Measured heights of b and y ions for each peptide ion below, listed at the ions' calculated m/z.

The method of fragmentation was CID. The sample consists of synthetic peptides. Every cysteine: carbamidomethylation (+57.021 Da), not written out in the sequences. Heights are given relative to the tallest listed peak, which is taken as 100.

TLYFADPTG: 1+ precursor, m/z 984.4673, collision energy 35
378.20	6	b3+
389.17	3	y4+
460.20	3	y5+
525.27	8	b4+
596.31	9	b5+
607.27	12	y6+
711.33	100	b6+
770.34	29	y7+
808.39	3	b7+
883.42	2	y8+
909.44	43	b8+

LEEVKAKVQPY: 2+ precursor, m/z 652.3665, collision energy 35
243.13	12	b2+
279.13	62	y2+
353.20	1	y6++
372.18	19	b3+
399.74	5	b7++
407.19	6	y3+
417.25	24	y7++
449.27	1	b8++
466.78	9	y8++
471.24	16	b4+
506.26	10	y4+
513.30	5	b9++
531.30	22	y9++
561.83	5	b10++
595.82	24	y10++
599.34	9	b5+
634.36	62	y5+
670.38	6	b6+
705.39	27	y6+
798.47	6	b7+
833.49	24	y7+
897.54	16	b8+
932.56	14	y8+
1025.60	100	b9+
1061.60	10	y9+

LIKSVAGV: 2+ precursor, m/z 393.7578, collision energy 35
118.09	2	y1+
175.11	8	y2+
227.18	26	b2+
246.14	4	y3+
335.22	1	b7++
355.27	1	b3+
432.25	4	y5+
541.37	4	b5+
560.34	100	y6+
612.41	14	b6+
669.43	9	b7+
673.42	6	y7+

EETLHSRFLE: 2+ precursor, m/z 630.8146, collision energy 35
259.09	3	b2+
261.14	5	y2+
326.18	1	y5++
360.14	8	b3+
394.71	19	y6++
408.21	2	y3+
427.21	12	b7++
451.25	5	y7++
473.22	5	b4+
500.75	37	b8++
501.77	37	y8++
557.29	100	b9++
564.31	52	y4+
566.29	20	y9++
610.28	16	b5+
651.35	48	y5+
697.32	6	b6+
788.40	64	y6+
853.42	9	b7+
901.49	12	y7+
1000.48	8	b8+
1002.54	10	y8+
1113.57	3	b9+

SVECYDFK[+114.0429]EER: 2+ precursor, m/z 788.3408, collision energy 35
304.16	18	y2+
316.15	6	b3+
411.71	1	y5++
433.20	35	y3+
476.18	8	b4+
550.75	15	y7++
630.77	54	y8++
639.24	8	b5+
675.34	46	y4+
695.29	100	y9++
701.28	1	b10++
744.82	9	y10++
754.27	18	b6+
822.41	53	y5+
901.34	9	b7+
937.44	79	y6+
1100.50	60	y7+
1143.48	20	b8+
1260.53	35	y8+
1272.52	13	b9+
1389.57	18	y9+
1401.56	10	b10+

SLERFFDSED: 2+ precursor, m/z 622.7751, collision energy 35
201.12	8	b2+
263.09	6	y2+
330.17	4	b3+
350.12	10	y3+
448.22	8	b7++
458.20	3	y7++
465.15	19	y4+
486.27	12	b4+
491.74	13	b8++
522.72	2	y8++
556.26	100	b9++
579.26	16	y9++
612.21	7	y5+
633.34	7	b5+
759.28	8	y6+
780.40	34	b6+
895.43	31	b7+
915.38	6	y7+
982.46	18	b8+
1044.43	13	y8+
1111.51	4	b9+